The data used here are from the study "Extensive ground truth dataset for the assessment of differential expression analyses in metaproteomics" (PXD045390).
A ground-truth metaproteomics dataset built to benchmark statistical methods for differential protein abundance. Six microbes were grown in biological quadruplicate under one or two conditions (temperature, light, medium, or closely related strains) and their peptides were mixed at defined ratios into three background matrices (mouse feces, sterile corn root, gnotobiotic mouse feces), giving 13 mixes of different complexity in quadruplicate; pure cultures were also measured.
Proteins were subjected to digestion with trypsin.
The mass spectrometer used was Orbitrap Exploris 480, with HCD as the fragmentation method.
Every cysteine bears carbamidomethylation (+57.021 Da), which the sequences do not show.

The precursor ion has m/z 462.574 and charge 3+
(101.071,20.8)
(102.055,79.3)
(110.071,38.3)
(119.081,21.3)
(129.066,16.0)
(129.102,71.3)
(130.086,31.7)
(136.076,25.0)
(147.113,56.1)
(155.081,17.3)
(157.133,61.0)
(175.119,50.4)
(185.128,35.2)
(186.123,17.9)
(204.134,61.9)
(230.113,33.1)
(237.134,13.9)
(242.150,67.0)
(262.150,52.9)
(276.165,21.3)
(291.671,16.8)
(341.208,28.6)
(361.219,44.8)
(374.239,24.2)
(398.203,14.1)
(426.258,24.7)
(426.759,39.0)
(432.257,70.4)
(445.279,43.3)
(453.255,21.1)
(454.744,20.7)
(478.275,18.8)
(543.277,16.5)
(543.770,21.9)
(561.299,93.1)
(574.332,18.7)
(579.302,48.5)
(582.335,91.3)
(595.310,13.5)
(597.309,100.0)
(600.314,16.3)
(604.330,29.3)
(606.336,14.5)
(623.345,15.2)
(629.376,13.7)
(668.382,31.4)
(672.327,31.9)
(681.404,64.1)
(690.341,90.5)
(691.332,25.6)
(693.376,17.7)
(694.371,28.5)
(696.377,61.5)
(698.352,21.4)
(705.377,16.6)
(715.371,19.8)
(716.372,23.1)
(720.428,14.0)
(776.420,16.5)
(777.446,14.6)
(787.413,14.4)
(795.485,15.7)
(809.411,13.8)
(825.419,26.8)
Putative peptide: GARPAGSVEEAVSR (very high, 99%)
PTMs: none; Calculated monoisotopic mass: 1384.7059 Da; Bonds covered: 9 of 13; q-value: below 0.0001
Fragment assignments: y1 175.119 | y2 262.150 | y3 361.219 | y4 432.257 | y5 561.299 | y6 690.341 | b2 129.066 | b5 453.255 | b7 597.309 | b8 696.377 | b9 825.419 | y6-H2O 672.327 | b7-H2O 579.302 | a2 101.071 | a8 668.382 | Imm-E 102.055
Probable second peptide in the scan: AGIVHAGIGK, 2+, precursor 461.78. Ions: y1 147.113 | y2 204.134 | b3 242.150 | y4 374.239 | y5 445.279 | b5 478.275 | y6 582.335 | b7 606.336 | y7 681.404